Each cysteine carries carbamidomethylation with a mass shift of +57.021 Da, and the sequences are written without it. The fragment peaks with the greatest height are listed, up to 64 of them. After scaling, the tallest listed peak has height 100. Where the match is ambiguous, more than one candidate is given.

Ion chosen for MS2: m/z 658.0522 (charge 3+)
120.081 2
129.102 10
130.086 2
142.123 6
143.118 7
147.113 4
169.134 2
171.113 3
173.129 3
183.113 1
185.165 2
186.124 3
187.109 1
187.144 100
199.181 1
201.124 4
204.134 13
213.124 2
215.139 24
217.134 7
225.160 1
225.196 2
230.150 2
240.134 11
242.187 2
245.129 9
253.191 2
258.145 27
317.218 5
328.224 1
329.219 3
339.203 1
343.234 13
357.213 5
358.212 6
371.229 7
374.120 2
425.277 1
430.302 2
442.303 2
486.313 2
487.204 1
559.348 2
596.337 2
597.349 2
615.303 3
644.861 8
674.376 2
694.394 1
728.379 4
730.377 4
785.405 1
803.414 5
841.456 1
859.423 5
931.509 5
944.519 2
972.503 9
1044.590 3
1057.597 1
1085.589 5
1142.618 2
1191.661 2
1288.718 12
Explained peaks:
y_1 147.113
y_2 204.134
y_3 317.218
y_4 430.302
y_5 559.348
y_6 674.376
y_7 803.414
y_8 931.509
y_9 1044.590
y_10 1191.661
y_10^2 596.337
y_11 1288.718
y_11^2 644.861
y_12^2 694.394
b_2 215.139
b_3 328.224
y_1-H2O 129.102
y_1-NH3 130.086
y_2-H2O 186.124
y_2-NH3 187.109
y_7-H2O 785.405
a_2 187.144
int(GL-CO) 143.118
int(GL) 171.113
int(LS-CO) 173.129
int(LS-H2O) 183.113
int(LS) 201.124
int(PF-CO) 217.134
int(KE-CO) 230.150
int(KE-H2O) 240.134
int(LK) 242.187
int(PF) 245.129
int(KE) 258.145
int(SGLV) 357.213
int(PFL) 358.212
int(LKE) 371.229
int(EDE) 374.120
int(EDEI) 487.204
int(PFLKED) 730.377
Imm-F 120.081
Rank 1: TILSGLVPFLKEDEILGK - near certain
Mods: none
Calculated mass: 1971.1292 Da
Backbone bonds with an ion: 14 of 17
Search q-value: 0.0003
Observed mass: 1971.135 Da
Order not fixed by the main ion series: T1-I2, S4-L6

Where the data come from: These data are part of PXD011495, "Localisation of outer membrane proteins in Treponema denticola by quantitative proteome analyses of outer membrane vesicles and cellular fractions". Sample species: Treponema denticola ATCC 35405. Conditions of this sample: strain: ATCC 35405. The proteins were cleaved with trypsin. The fragmentation method was HCD, and the measurements were made on Q Exactive.